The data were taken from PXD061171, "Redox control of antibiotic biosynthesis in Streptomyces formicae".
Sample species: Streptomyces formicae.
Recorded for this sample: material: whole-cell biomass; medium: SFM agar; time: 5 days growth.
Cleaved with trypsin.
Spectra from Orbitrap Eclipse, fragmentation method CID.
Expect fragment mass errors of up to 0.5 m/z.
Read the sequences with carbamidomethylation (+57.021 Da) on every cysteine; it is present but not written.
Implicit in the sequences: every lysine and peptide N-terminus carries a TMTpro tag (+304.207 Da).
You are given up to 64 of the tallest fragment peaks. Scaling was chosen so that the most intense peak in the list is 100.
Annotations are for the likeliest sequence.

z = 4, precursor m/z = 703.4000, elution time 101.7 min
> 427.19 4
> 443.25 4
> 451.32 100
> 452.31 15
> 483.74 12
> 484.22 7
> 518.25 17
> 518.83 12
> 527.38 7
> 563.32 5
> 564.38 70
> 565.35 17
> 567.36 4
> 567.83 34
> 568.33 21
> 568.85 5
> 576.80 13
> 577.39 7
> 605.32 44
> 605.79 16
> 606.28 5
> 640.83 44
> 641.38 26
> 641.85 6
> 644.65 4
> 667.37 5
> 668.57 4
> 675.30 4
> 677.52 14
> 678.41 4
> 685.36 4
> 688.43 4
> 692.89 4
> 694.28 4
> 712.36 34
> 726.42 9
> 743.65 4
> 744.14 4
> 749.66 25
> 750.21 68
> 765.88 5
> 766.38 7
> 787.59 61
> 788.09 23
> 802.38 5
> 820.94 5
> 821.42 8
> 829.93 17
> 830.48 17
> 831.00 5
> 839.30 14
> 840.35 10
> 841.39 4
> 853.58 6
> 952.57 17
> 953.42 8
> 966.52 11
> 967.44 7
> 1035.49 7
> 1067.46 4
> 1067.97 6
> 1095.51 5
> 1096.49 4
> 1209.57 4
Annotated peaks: 451.32 y1 | 452.31 y1 M+1 | 483.74 b5 2+ | 564.38 y2 | 565.35 y2 M+1 | 576.80 b7 2+ | 605.32 b8 2+ | 640.83 b9 2+ | 667.37 b3 | 677.52 y3 | 678.41 y3 M+1 | 765.88 y11 2+ | 829.93 y13 2+ | 853.58 b4 | 966.52 b5 or b15 2+ | 1035.49 b6-H2O | 1209.57 b8
Putative peptide: AQYWLSVGAQPTEPVMAILK (90%)
PTMs: only the fixed ones
Formula: C118[13C]14H210N26[15N]4O34S
Monoisotopic mass: 2809.5698 Da
Precursor error: +0.4 ppm
Backbone bonds with an ion: 9 of 19
Source protein: Small ribosomal subunit protein bS16 (rpsP, A0A291QH74)
Protein's organism: Streptomyces formicae